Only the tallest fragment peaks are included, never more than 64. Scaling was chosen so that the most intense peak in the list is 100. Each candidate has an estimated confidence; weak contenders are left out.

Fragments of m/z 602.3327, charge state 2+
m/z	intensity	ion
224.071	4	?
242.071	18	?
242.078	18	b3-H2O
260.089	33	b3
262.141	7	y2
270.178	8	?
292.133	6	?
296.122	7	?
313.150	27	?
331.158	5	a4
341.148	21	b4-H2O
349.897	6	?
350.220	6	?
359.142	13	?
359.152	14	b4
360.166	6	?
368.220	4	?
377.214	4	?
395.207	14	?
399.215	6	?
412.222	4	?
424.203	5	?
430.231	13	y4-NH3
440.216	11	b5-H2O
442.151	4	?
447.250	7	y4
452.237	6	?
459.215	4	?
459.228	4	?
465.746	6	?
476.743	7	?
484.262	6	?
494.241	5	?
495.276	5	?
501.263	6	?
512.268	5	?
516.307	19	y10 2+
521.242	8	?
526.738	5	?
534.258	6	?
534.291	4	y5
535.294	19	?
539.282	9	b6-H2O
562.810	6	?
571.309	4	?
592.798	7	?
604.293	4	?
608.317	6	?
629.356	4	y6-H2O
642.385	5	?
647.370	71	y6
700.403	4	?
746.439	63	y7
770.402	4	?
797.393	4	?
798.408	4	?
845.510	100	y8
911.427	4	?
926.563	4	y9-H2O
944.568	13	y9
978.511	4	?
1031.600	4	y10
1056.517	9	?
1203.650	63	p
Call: GDSVVVLSGKDK 99%
PTMs: none; Share of listed intensity explained: 62%; Cleavages seen: 8 of 11; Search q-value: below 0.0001; From protein: Large ribosomal subunit protein uL24 (rplX, Q57CR9); Position in protein: 7-18; Taxon: Brucella abortus; Neutral mass: 1202.651 Da; Stretches of unproven order: G1-D2, G9-K10, D11-K12

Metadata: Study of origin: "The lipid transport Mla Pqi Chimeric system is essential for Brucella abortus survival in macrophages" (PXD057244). Sample organism: Brucella abortus. Experimental condition: material: cell lysate; extract: Strep-tag affinity pull-down of MpcA (MagStrep XT beads). The protease here was trypsin. Acquisition was done on timsTOF Pro.